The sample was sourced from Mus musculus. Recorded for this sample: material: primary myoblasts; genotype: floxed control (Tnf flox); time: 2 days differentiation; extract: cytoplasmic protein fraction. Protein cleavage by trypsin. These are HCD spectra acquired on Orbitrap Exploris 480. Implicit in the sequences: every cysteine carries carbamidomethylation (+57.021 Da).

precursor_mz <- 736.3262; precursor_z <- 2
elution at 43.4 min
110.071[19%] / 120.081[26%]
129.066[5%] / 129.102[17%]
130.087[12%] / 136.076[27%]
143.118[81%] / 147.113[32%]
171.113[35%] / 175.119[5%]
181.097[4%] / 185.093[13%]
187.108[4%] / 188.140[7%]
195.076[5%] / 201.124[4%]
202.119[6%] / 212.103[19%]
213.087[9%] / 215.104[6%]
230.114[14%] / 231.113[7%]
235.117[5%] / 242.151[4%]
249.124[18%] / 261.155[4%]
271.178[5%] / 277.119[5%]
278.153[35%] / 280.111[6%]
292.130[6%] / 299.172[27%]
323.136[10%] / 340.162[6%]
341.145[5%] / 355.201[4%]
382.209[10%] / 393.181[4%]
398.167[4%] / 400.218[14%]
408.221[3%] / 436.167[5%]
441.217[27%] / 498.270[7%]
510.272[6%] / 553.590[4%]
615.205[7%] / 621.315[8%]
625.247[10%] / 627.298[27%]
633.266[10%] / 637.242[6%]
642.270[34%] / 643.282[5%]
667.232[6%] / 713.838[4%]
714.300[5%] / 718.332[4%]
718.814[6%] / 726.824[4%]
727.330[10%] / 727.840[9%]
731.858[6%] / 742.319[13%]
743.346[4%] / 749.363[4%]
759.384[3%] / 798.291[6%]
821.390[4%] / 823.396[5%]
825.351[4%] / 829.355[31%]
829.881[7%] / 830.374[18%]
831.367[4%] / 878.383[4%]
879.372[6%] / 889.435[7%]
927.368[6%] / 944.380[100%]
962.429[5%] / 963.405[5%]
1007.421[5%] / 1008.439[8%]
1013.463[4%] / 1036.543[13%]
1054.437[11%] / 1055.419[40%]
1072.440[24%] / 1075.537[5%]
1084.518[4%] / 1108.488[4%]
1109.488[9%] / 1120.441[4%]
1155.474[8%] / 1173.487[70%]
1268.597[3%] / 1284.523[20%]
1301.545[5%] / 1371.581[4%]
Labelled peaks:
- 147.11: y1 +K
- 278.15: y2 +M
- 441.22: y3 +Y
- 627.30: y4 +W
- 742.32: y5 +D
- 829.36: y6 +S
- 944.38: y7 +N[Deamidated]
- 1072.44: y8 +Q
- 1173.49: y9 +T
- 1301.55: y10 +Q
- 171.11: b2 +GL
- 299.17: b3 +Q
- 400.22: b4 +T
- 129.10: y1-H2O
- 130.09: y1-NH3
- 1054.44: y8-H2O
- 1055.42: y8-NH3
- 1155.47: y9-H2O
- 1284.52: y10-NH3
- 642.27: y10-H2O 2+
- 382.21: b4-H2O
- 143.12: a2
- 271.18: a3
- 727.33: precursor-H2O 2+
- 202.12: internal-QT-CO
- 212.10: internal-QT-H2O
- 230.11: internal-QT
- 242.15: internal-LQ
- 136.08: imm(Y)
First choice: GLQTQN[Deamidated]SDWYMK 0.90
Modified residues: deamidation on N6; Chemical formula: C64H94N16O22S; Intensity explained: 62%; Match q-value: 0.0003; Observed mass: 1470.638 Da